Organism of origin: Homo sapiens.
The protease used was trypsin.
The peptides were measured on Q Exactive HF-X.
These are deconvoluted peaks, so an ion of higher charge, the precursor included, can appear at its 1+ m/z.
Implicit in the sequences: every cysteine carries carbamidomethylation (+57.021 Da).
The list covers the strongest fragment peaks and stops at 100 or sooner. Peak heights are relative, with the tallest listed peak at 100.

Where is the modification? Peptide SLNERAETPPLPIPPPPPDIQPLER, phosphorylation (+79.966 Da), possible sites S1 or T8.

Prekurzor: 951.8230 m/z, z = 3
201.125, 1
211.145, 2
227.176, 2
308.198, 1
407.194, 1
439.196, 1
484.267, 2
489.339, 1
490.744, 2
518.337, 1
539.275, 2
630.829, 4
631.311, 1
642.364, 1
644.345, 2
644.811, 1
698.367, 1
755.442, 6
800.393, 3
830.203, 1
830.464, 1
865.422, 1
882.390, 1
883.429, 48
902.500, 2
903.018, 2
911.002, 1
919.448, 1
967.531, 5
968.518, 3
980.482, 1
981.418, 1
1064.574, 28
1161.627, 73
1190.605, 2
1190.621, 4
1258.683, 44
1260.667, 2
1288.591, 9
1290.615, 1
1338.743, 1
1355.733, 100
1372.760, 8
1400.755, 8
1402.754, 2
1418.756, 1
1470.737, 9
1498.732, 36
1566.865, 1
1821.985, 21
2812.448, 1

It is T8, and not S1, that fits b2 at 201.125 and b7 at 800.393. The modified site is T8, giving SLNERAET(ph)PPLPIPPPPPDIQPLER.

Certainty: very strong
Fragment annotation:
642.36,y5
755.44,y6
967.53,y8
484.27,y8²⁺
1064.57,y9
1161.63,y10
1258.68,y11
1355.73,y12
201.13,b2
800.39,b7
981.42,b8
1288.59,b11
644.81,b11²⁺
1498.73,b13
883.43,b8-H3PO4
980.48,b9-H3PO4
490.74,b9-H3PO4²⁺
539.28,b10-H3PO4²⁺
1190.62,b11-H3PO4
644.35,b12-H3PO4²⁺
1400.76,b13-H3PO4
1470.74,a13
211.15,internal PL
308.20,internal PPL
407.19,internal PPPD
518.34,internal PPLPI